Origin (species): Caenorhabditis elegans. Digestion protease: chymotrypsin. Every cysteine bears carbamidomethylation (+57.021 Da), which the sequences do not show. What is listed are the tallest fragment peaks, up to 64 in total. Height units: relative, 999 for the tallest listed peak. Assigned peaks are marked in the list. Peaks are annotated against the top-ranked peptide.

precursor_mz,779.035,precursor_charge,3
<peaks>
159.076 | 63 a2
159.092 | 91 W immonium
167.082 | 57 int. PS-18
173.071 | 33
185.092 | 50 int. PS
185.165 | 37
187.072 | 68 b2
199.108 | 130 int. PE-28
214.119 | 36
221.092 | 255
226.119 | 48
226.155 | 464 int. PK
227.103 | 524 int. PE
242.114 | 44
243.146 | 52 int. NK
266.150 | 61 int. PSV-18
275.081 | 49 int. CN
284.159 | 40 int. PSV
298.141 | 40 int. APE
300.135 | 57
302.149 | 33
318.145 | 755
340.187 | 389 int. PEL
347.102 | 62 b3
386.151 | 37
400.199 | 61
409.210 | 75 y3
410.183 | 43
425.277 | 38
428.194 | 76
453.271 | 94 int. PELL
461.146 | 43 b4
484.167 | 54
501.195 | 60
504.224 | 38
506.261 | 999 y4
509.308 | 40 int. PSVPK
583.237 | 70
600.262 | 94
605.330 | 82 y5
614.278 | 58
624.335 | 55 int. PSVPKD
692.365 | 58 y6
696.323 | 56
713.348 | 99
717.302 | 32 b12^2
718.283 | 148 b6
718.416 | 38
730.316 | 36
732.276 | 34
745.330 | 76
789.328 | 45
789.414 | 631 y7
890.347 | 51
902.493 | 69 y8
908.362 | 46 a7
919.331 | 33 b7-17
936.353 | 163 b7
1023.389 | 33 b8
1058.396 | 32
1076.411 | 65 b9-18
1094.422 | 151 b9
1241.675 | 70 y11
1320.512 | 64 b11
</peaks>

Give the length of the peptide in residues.
It has 20 residues.

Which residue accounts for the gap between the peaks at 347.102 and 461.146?
The gap comes to 114.044. The residue that fits is asparagine (N), residue mass 114.043.

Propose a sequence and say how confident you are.
DACNKEW(+31.99)SAPELLPSVPKDF [90%]

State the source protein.
ATP synthase F(0) complex subunit B1, mitochondrial (asb-1, Q20053), residues 63 to 82.

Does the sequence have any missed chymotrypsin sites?
1 altogether: after L12.

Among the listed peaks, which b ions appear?
b2, b3, b4, b6, b7, b8, b9, b11 and b12.

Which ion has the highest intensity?
The m/z 506.261 peak is y4, meaning the last 4 residues (PKDF), charge 1+.